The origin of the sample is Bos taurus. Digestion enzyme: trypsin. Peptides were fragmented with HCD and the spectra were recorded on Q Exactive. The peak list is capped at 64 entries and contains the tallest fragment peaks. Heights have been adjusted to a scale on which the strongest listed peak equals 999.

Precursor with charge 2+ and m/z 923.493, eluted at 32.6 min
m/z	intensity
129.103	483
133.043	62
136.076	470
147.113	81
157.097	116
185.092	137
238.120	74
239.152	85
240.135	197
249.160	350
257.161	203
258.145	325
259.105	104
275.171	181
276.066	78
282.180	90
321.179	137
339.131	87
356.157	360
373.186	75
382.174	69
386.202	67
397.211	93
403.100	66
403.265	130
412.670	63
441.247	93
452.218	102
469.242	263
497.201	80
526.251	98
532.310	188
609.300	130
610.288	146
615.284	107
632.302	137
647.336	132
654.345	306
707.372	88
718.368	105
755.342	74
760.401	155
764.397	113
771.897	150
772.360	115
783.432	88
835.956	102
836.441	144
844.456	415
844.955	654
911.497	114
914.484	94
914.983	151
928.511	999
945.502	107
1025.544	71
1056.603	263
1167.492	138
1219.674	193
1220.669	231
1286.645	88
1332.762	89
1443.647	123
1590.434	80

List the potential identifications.
* GTPSGNLYKPLADEKQK 99%

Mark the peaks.
y1-H2O at 129.103, imm Y at 136.076, y1 at 147.113, PS-CO internal at 157.097, PS internal at 185.092, b3-H2O at 238.120, y2-H2O at 257.161, y2-NH3 at 258.145, SGN internal at 259.105, y2 at 275.171, PLA internal at 282.180, PSGN internal at 356.157, b5-H2O at 382.174, EKQ internal at 386.202, PLAD internal at 397.211, y3 at 403.265, PSGNL internal at 469.242, b6-NH3 at 497.201, PLADE internal at 526.251, y4 at 532.310, b7-H2O at 609.300, b7-NH3 at 610.288, PSGNLY internal at 632.302, y5 at 647.336, PLADEK internal at 654.345, y6 at 718.368, b8-H2O at 772.360, y15-NH3(2+) at 835.956, y15(2+) at 844.456, y15(2+) 13C at 844.955, y8-NH3 at 911.497, precursor-H2O(2+) at 914.484, precursor-NH3(2+) at 914.983, y8 at 928.511, y9 at 1056.603, y10 at 1219.674, y10 13C at 1220.669, y11 at 1332.762

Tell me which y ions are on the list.
y1, y2, y3, y4, y5, y6, y8, y9, y10, y11 and y15.

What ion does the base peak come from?
At m/z 928.511 the ion is y8, which denotes the last 8 residues (PLADEKQK), charge 1+.

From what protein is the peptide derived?
CD5 molecule like (CD5L, A6QNW7), residues 72 to 88 (shared; other genes: 1).